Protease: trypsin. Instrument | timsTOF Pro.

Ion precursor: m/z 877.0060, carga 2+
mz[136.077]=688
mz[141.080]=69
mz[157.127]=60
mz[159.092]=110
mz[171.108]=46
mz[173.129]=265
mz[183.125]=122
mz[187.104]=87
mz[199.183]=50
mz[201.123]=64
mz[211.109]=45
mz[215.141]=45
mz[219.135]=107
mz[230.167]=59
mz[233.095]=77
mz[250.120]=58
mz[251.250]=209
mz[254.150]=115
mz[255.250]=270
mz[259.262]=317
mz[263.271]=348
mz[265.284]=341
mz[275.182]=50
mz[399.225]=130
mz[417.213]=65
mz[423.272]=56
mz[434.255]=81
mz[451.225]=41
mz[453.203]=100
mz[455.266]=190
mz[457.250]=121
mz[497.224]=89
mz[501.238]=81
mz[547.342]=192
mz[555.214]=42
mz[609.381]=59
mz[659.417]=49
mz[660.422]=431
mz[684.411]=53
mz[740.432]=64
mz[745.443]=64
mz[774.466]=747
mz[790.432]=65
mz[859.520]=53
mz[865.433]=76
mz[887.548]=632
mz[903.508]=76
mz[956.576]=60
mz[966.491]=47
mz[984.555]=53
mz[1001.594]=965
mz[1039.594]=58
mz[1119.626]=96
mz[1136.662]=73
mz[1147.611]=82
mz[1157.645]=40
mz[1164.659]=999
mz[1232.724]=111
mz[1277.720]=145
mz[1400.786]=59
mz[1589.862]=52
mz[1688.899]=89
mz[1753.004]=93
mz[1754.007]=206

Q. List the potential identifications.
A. [TMTpro]-ELINLNYLGTVSL, 99%

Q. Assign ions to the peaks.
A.
Y immonium 136.077
y2-H2O 201.123
y2 219.135
b1 434.255
b2 547.342
b3 660.422
b4 774.466
b5 887.548
b6-NH3 984.555
b6 1001.594
a7 1136.662
b7 1164.659
parent 1753.004

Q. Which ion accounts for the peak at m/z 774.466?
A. The signal at m/z 774.466 corresponds to b4, namely the first 4 residues (ELIN), charge 1+.